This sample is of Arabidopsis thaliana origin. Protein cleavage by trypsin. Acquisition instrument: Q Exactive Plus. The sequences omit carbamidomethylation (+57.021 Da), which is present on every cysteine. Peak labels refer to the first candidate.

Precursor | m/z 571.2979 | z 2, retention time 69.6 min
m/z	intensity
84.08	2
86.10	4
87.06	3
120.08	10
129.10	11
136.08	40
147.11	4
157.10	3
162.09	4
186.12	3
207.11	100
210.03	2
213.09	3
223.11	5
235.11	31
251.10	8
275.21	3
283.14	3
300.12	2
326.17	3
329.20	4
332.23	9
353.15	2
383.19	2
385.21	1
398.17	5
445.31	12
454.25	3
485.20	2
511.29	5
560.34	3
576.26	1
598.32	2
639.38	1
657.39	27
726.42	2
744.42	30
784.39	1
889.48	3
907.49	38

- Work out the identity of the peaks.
  y1 147.11
y2 275.21
y3 332.23
y4 445.31
y5 560.34
y6 657.39
y6(2+) 329.20
y7 744.42
y8 907.49
y8(2+) 454.25
b2 235.11
b3 398.17
b4 485.20
y1-H2O 129.10
y6-H2O 639.38
y7-H2O 726.42
y8-H2O 889.48
a2 207.11
int(GK) 186.12
int(PD) 213.09
int(YS-CO) 223.11
int(YS) 251.10
int(SPD) 300.12
int(PDI) 326.17
int(PDIG) 383.19
int(PDIGK) 511.29
immonium K-NH3 84.08
immonium L/I 86.10
immonium F 120.08
immonium Y 136.08

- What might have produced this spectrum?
  SFYSPDIGKK
Certainty: 0.99
Next best: none found

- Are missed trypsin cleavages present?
  Missed cleavages: 1; C-terminal to K9.

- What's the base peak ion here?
  m/z 207.11 is assigned as a2, that is, the first 2 residues (SF), charge 1+, minus CO.